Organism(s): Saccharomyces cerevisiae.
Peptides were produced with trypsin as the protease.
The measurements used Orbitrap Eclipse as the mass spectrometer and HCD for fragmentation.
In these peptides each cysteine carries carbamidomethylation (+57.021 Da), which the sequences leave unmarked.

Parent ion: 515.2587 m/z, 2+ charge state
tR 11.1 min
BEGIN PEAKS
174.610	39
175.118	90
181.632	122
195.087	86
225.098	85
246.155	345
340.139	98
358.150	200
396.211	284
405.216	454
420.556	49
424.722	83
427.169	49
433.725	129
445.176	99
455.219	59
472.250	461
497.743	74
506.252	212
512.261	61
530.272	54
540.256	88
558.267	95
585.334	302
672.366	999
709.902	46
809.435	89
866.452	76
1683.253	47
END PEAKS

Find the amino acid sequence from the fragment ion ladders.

Since the precursor at m/z 515.2587 has charge 2+, its neutral mass is 1028.503 Da.

y series, C-terminal end first, starting from the mass of water plus a proton (19.018):
y1 175.118: +156.100 = R
y2 246.155: +71.037 = A
y4 472.250: +226.095 = tentatively E + P, order unknown
y5 585.334: +113.084 = L/I
y6 672.366: +87.032 = S
y7 809.435: +137.069 = H
y8 866.452: +57.017 = G
From the last y ion to the intact peptide (MH+): 163.06 = Y

In the b series, reading runs from the N-terminus and begins at a proton (1.007):
b ion 358.150: +357.143 = an open gap
b ion 445.176: +87.026 = S
b ion 558.267: +113.091 = L/I

The steps fix YGHSL<gap 226.095>AR, where a mass stands for residues that they leave open. Each L may be isoleucine.

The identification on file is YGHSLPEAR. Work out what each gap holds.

226.095: PE, 226.095 by calculation
Peptide mass: 1028.504 Da (calculated).

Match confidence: high, 99%
Ion assignments: y(6)+ = 672.37; y(4)+ = 472.25; y(7)++ = 405.22; y(2)+ = 246.16; y(5)+ = 585.33; y(7)-H2O++ = 396.21; p-H2O++ = 506.25; b(3)+ = 358.15; y(8)++ = 433.73; b(4)+ = 445.18; b(3)-H2O+ = 340.14; b(5)+ = 558.27; y(1)+ = 175.12; y(7)+ = 809.44; b(5)-H2O+ = 540.26; internal GH = 195.09; internal HS = 225.10; y(8)-H2O++ = 424.72; y(8)+ = 866.45; y(4)-NH3+ = 455.22; a(5)+ = 530.27; b(4)-H2O+ = 427.17